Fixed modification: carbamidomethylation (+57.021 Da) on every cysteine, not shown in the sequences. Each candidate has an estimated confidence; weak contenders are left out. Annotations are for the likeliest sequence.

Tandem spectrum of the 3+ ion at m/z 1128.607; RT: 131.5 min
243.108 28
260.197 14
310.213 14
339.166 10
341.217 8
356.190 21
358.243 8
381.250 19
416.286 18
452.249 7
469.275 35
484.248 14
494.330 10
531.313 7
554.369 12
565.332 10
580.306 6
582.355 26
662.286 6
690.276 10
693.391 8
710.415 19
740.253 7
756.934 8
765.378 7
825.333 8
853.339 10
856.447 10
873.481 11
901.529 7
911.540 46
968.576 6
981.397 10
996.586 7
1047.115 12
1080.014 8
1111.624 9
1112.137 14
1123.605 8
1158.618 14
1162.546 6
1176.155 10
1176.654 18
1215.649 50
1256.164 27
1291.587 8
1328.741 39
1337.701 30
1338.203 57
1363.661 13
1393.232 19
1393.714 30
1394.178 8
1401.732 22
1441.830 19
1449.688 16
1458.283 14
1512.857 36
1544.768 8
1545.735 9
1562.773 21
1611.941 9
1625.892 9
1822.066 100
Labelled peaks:
m/z 260.197: y2 +IK
m/z 416.286: y4 +GV
m/z 531.313: y5 +D
m/z 901.529: y8 +ELK
m/z 1158.618: y10 +EQ
m/z 1215.649: y11 +G
m/z 1328.741: y12 +I
m/z 1441.830: y13 +I
m/z 1512.857: y14 +A
m/z 756.934: y14²⁺
m/z 1611.941: y15 +V
m/z 1822.066: y17 +PL
m/z 911.540: y17²⁺
m/z 996.586: y19²⁺ +GI
m/z 1047.115: y20²⁺ +T
m/z 1111.624: y21²⁺ +E
m/z 1176.155: y22²⁺ +E
m/z 1256.164: y23²⁺ +C
m/z 1337.701: y24²⁺ +Y
m/z 1401.732: y25²⁺ +Q
m/z 1458.283: y26²⁺ +L
m/z 341.217: b3 +LLN
m/z 469.275: b4 +Q
m/z 582.355: b5 +L
m/z 710.415: b6 +Q
m/z 873.481: b7 +Y
m/z 1162.546: b9 +CE
m/z 1291.587: b10 +E
m/z 1449.688: b12 +TG
m/z 1562.773: b13 +I
m/z 1393.232: y25-NH3²⁺
m/z 452.249: b4-NH3
m/z 565.332: b5-NH3
m/z 693.391: b6-NH3
m/z 856.447: b7-NH3
m/z 1544.768: b13-H2O
m/z 1545.735: b13-NH3
m/z 554.369: a5
m/z 243.108: internal-NQ
m/z 310.213: internal-PLV
m/z 356.190: internal-LNQ
m/z 381.250: internal-GIPL
m/z 484.248: internal-NQLQ
m/z 494.330: internal-PLVAI
m/z 1176.654: y22²⁺ M+1
m/z 1338.203: y24²⁺ M+1
Proposed sequence: LLNQLQYCEETGIPLVAIIGEQELKDGVIK
Conf.: 0.99
PTMs: only the fixed ones
Matched intensity: 83%
Backbone bonds with an ion: 21 of 29
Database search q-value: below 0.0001

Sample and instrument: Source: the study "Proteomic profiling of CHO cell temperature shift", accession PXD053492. The sample was sourced from Cricetulus griseus. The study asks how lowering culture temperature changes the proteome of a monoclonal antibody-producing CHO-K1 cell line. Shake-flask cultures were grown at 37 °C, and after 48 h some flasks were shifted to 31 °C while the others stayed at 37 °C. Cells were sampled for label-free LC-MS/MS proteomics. Recorded for this sample: strain: CHO-K1 (monoclonal antibody producing); material: cells; medium: SFM-II; treatment: 37 °C (no shift). Enzyme used for proteolysis: trypsin. Fragment spectra were generated by HCD and measured on Orbitrap Eclipse.